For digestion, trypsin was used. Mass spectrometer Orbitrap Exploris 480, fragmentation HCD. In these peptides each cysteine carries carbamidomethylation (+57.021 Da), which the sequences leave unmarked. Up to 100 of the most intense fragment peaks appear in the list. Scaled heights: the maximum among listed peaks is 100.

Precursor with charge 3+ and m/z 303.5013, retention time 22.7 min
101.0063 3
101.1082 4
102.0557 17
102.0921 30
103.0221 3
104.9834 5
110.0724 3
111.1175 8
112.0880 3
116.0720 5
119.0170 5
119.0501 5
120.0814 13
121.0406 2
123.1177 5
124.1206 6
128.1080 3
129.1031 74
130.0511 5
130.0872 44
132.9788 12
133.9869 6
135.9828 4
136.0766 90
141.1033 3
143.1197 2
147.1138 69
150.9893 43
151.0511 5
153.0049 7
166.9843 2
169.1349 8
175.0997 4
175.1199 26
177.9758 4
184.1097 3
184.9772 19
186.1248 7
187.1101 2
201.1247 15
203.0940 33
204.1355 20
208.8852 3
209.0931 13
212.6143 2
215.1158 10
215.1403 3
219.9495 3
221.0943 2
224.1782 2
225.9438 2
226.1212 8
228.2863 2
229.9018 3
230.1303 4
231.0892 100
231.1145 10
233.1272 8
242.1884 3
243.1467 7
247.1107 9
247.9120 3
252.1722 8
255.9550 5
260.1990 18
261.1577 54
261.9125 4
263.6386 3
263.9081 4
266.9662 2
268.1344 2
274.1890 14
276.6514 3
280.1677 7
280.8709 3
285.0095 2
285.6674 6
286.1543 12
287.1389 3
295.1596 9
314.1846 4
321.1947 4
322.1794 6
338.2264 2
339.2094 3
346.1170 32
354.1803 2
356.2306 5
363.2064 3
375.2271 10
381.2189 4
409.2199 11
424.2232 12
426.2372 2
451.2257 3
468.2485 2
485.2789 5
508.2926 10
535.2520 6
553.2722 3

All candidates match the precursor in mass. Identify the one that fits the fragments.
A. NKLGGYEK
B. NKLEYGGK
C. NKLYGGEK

Option B: NKLEYGGK. Count the b and y ions that match: 4 for A, 9 for B and 4 for C.

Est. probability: 0.99
Interpreted peaks:
- imm(Y), 136.0766
- y1-18, 129.1031
- y1, 147.1138
- y3, 261.1577
- y1-17, 130.0872
- y2, 204.1355
- imm(E), 102.0557
- y4, 424.2232
- b2-17, 226.1212
- b2, 243.1467
- y2-18, 186.1248
- y5-18, 535.2520
- b3, 356.2306
- b4, 485.2789
- imm(K), 101.1082
- y5, 553.2722
- b3-17, 339.2094
- y2-17, 187.1101
- y4^2, 212.6143
- b4-17, 468.2485
- y5-18^2, 268.1344